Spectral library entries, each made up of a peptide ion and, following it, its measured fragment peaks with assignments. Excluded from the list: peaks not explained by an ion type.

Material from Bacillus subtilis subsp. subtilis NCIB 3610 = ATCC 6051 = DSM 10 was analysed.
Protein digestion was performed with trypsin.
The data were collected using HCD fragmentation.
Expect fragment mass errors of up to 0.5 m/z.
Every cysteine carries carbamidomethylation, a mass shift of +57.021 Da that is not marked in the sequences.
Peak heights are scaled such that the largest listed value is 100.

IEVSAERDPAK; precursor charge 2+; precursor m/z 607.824
215.1 71 a2
218.2 16 y2
243.1 100 b2
297.2 8 y3-18
315.2 91 y3
342.1 12 b3
586.2 13 y5
786.3 10 y7
856.4 8 y8-17
873.3 28 y8
900.4 24 b8
972.4 21 y9
Conf.: 99%

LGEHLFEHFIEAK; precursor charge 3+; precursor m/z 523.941
218.1 100 y2
347.2 25 y3
372.8 29 y6^2
414.2 19 b7^2
437.2 60 b4 or y7^2
482.4 99 b8^2
550.2 52 b5
555.9 61 b9^2
567.2 13 y9^2
607.3 54 y5
612.4 18 b10^2
636.0 47 y10^2
677.1 38 b11^2
697.3 14 b6
729.0 58 y12^2
744.4 21 y6
826.4 32 b7
827.3 13 b7 isotope
963.4 19 b8
1020.4 25 y8
1021.5 13 y8 isotope
1133.6 13 y9
Conf.: 99%

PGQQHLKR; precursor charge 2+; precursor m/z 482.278
255.1 12 a3
283.1 36 b3
286.2 4 y2-17
303.2 35 y2
405.4 17 y6^2
411.2 18 b4
412.2 4 b4 isotope
416.3 40 y3
417.3 7 y3 isotope
433.9 100 y7^2
520.2 9 a5
536.2 6 y4-17
548.1 18 b5
553.3 57 y4
554.2 17 y4 isotope
633.3 7 a6
661.2 22 b6
662.2 7 b6 isotope
681.3 47 y5
682.4 13 y5 isotope
789.3 18 b7
790.3 7 b7 isotope
792.3 6 y6-17
809.3 18 y6
810.4 6 y6 isotope
866.5 49 y7
867.4 16 y7 isotope
Conf.: 99%

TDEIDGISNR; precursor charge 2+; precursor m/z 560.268
217.2 100 b2
289.2 6 y2
328.2 13 b3-18
346.1 51 b3
359.2 9 y3-17
376.2 35 y3
489.2 12 y4
528.2 8 y5-18
529.2 8 y5-17
546.2 98 y5
547.2 15 y5 isotope
661.3 96 y6
662.2 26 y6 isotope
774.3 45 y7
775.4 10 y7 isotope
885.4 7 y8-18
903.4 30 y8
904.6 12 y8 isotope
Conf.: 99%